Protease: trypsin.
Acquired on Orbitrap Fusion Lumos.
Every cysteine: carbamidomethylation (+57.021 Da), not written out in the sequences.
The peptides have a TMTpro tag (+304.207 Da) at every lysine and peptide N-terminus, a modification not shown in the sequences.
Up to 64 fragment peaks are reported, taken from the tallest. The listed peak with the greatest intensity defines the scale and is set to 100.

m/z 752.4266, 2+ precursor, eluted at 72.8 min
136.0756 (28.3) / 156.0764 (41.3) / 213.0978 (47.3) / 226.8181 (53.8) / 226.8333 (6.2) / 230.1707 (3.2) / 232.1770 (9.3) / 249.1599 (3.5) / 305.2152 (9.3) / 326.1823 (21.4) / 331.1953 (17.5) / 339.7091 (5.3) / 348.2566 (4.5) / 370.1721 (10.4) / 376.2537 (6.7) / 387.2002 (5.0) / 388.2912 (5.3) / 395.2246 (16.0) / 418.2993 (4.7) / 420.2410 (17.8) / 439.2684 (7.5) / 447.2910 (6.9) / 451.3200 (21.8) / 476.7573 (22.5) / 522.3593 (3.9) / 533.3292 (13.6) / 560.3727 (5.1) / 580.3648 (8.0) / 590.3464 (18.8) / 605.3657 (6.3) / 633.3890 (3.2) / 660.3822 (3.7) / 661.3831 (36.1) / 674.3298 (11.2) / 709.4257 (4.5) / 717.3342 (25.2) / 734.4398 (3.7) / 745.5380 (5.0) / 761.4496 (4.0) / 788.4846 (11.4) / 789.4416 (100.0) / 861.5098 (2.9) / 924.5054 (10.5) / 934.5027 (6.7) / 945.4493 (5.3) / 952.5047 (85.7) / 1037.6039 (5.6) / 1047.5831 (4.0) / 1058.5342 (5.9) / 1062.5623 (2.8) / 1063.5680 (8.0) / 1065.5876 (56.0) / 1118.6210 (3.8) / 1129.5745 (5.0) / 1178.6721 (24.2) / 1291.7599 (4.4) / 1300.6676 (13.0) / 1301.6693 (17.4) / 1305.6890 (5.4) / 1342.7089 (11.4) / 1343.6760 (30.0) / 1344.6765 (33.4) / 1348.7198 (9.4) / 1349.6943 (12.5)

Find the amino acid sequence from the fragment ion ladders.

Precursor record: m/z 752.4266 | charge 2+ | neutral mass 1502.839 Da.

We read the y series from the C-terminus, starting from water plus a proton (19.018):
y1 156.0764: +137.0586 = H
y2 213.0978: +57.0214 = G
y3 326.1823: +113.0845 = L/I
y4 439.2684: +113.0861 = L/I
What is left from the last y ion to MH+: 1064.58 = an unread stretch

Reading the b ions from the N-terminus, with a proton (1.007) as the start:
b1 420.2410: +419.2337 = D with the terminal +304.21
b2 533.3292: +113.0882 = L/I
b3 590.3464: +57.0172 = G
b4 661.3831: +71.0367 = A
b5 789.4416: +128.0585 = Q
b6 952.5047: +163.0631 = Y
b7 1065.5876: +113.0829 = L/I
b8 1178.6721: +113.0845 = L/I
b9 1291.7599: +113.0878 = L/I
The gap from the last b ion to the whole peptide (MH+, less water) is 194.08, which corresponds to a gap that fits G + H (order open)

The peptide assignment is DIGAQYIIIGH, for which the calculated mass is 1502.842 Da. Caveat: nothing in these steps tells L from I.

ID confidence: 99%
Annotation: b5 789.4416 | b6 952.5047 | b7 1065.5876 | y2 213.0978 | y1 156.0764 | b4 661.3831 | Y immonium 136.0756 | b8 1178.6721 | y3 326.1823 | b3 590.3464 | b1 420.2410 | b2 533.3292 | a6 924.5054 | cleaved tag 305.2152 | y4 439.2684 | b6-H2O 934.5027 | b9 1291.7599 | a5 761.4496 | b7-H2O 1047.5831 | a4 633.3890